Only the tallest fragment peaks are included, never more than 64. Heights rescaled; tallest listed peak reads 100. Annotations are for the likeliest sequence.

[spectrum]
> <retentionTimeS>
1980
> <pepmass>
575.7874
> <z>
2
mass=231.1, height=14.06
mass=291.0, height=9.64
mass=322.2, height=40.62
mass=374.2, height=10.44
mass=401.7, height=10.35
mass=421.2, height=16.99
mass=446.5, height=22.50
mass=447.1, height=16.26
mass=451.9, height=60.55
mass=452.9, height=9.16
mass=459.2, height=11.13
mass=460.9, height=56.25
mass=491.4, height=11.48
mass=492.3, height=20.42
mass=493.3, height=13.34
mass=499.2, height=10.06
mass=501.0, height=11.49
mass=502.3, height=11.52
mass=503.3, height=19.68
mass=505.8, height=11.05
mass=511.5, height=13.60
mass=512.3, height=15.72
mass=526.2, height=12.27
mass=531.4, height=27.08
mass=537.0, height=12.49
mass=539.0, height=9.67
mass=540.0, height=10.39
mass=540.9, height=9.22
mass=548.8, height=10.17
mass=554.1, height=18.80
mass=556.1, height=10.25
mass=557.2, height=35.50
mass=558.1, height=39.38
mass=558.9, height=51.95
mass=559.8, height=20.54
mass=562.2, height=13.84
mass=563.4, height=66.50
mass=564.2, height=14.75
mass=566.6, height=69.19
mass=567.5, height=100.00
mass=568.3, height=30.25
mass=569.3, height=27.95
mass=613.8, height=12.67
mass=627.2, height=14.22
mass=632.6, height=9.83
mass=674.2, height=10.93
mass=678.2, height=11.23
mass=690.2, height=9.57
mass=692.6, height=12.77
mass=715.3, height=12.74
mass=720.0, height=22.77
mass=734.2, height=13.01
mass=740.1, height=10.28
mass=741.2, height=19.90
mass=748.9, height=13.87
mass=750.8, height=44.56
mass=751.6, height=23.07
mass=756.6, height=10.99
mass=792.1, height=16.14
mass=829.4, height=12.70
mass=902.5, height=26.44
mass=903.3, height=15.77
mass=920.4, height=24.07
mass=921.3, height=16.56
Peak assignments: 322.2: y2; 421.2: y3; 492.3: y4; 563.4: y5; 678.2: y6; 920.4: y8; 460.9: y8^2; 526.2: y9^2; 231.1: b2; 829.4: b8; 566.6: prec-18^2; 564.2: y5 13C; 921.3: y8 13C
Suggested sequence: VMQNDAAVFR
How sure: high, 99%
Alternatives: none
Formula: C49H79N15O15S
Calculated mass: 1149.5601 Da
Precursor error: +0.1 ppm
Share of listed intensity explained: 27%
Bond coverage: 7 of 9
Observed mass: 1149.560 Da

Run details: Cleavage enzyme: trypsin. Fragmentation by CID. MS2 resolution: low (0.5 m/z tolerance).